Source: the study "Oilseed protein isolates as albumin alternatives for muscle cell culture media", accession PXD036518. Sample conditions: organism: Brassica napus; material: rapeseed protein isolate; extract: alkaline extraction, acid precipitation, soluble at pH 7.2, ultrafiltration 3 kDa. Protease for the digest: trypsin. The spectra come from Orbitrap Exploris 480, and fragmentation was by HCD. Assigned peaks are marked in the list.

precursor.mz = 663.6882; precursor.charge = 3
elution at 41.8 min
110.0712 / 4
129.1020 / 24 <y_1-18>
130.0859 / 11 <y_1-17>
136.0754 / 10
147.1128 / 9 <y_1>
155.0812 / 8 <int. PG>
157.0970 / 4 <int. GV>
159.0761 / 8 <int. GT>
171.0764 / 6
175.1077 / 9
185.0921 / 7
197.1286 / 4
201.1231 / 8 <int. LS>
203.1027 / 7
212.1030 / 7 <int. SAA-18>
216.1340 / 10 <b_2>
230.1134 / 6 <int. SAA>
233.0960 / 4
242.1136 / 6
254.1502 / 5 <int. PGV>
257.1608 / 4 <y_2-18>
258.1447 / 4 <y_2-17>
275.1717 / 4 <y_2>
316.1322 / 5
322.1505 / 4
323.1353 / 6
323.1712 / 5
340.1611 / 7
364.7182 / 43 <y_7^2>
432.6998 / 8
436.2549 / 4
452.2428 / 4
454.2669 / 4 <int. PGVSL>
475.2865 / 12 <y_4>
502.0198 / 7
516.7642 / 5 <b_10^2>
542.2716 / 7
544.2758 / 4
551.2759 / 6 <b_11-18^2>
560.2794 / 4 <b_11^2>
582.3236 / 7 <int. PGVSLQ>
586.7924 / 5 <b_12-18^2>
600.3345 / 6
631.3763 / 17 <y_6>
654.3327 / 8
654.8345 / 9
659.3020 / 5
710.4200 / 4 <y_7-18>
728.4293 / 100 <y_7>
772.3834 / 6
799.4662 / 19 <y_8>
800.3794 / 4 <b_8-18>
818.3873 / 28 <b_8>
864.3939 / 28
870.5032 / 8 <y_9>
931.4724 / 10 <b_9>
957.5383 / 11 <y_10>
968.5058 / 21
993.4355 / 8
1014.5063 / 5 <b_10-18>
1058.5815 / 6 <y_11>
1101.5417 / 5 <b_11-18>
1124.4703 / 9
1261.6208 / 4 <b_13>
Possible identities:
1) SKLSEGTDITSAAPGVSLQK - 0.99
Elemental formula: C84H145N23O32
Mass error: +0.1 ppm
Share of listed intensity explained: 66%
Cleavages seen: 11 of 19
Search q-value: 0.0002
Observed mass: 1988.043 Da
Cleavage: one end was not made by the enzyme